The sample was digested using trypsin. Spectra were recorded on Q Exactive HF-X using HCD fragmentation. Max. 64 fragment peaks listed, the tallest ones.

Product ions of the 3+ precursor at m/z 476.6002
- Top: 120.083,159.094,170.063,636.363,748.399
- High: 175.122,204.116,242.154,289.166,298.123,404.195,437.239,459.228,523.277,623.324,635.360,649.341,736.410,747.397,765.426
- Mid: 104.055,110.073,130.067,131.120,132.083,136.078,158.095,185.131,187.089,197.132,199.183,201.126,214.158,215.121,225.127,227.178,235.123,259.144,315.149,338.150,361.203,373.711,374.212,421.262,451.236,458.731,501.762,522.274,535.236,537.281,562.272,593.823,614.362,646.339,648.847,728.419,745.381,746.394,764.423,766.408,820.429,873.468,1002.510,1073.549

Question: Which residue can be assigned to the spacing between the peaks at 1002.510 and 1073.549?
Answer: Peak-to-peak difference 71.039; matches alanine (A), residue mass 71.037.

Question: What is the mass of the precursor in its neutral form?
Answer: That works out to 1426.779 Da: (m/z − 1.00728) × 3.

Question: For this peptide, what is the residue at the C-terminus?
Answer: That is arginine (R).

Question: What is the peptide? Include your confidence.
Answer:
1. IQIAEHISDVFR (very high)

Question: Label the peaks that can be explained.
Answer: 110.073 [imm. H], 120.083 [imm. F], 158.095 [y1-NH3], 175.122 [y1], 214.158 [a2], 225.127 [b2-NH3], 242.154 [b2], 338.150 [int AEH], 421.262 [y3], 437.239 [y7²⁺], 451.236 [int IAEH], 501.762 [y8²⁺], 537.281 [y9²⁺], 593.823 [y10²⁺], 623.324 [y5], 648.847 [y11-H2O²⁺], 649.341 [y11-NH3²⁺], 736.410 [y6], 873.468 [y7], 1002.510 [y8], 1073.549 [y9]

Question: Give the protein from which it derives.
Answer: Knr4/Smi1-like domain-containing protein (BTBSAS_20218, A0A1D2L6H6, Brochothrix thermosphacta), residues 150 to 161.

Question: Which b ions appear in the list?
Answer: b2.